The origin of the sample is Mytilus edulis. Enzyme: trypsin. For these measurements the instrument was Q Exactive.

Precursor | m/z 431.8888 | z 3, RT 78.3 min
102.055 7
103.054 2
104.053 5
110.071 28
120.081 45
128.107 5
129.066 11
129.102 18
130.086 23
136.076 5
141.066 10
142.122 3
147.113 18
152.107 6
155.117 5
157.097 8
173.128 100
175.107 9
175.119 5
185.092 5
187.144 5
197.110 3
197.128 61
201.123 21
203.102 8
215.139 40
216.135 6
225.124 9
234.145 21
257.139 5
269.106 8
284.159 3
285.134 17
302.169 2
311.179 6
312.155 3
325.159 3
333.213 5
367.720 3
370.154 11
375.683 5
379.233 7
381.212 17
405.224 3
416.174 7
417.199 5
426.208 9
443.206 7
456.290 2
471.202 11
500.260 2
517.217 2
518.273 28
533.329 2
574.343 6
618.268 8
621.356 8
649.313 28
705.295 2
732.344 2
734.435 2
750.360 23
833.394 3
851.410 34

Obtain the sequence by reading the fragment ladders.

The precursor sits at m/z 431.8888 with charge 3+, so the neutral mass is 1292.645 Da.

Beginning at water plus a proton (19.018), read the y ions from the C-terminus:
y1 147.113: +128.095 = K
y2 234.145: +87.032 = S
y3 381.212: +147.067 = F
y4 518.273: +137.061 = H
y5 649.313: +131.040 = M
y6 750.360: +101.047 = T
y7 851.410: +101.050 = T
Interval from the last y ion to the full peptide (MH+): 442.24 = a stretch that the mass alone does not identify

Putting the steps together: (442.24 Da)TTMHFSK. This is not a full sequence.

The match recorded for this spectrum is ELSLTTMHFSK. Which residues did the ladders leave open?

442.24: ELSL, 442.243 by calculation
Its calculated mass is 1292.643 Da, and the precursor gives 1292.645.

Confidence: 99%
Peak identities: 173.128 -> LS-CO internal, 120.081 -> imm F, 215.139 -> a(2), 851.410 -> y(7), 649.313 -> y(5), 110.071 -> imm H, 518.273 -> y(4), 130.086 -> y(1)-NH3, 750.360 -> y(6), 234.145 -> y(2), 201.123 -> LS internal, 129.102 -> y(1)-H2O, 147.113 -> y(1), 381.212 -> y(3), 285.134 -> HF internal, 370.154 -> TMH internal, 471.202 -> TTMH internal, 225.124 -> b(2)-H2O, 175.107 -> TT-CO internal, 426.208 -> y(7)(2+), 269.106 -> MH internal, 203.102 -> TT internal, 416.174 -> MHF internal, 102.055 -> a(1), 216.135 -> y(2)-H2O, 417.199 -> y(7)-H2O(2+), 375.683 -> y(6)(2+), 257.139 -> HF-CO internal, 185.092 -> TT-H2O internal, 104.053 -> imm M, 325.159 -> y(5)(2+), 312.155 -> b(3)-H2O, 833.394 -> y(7)-H2O, 500.260 -> y(4)-H2O, 732.344 -> y(6)-H2O, 302.169 -> a(3)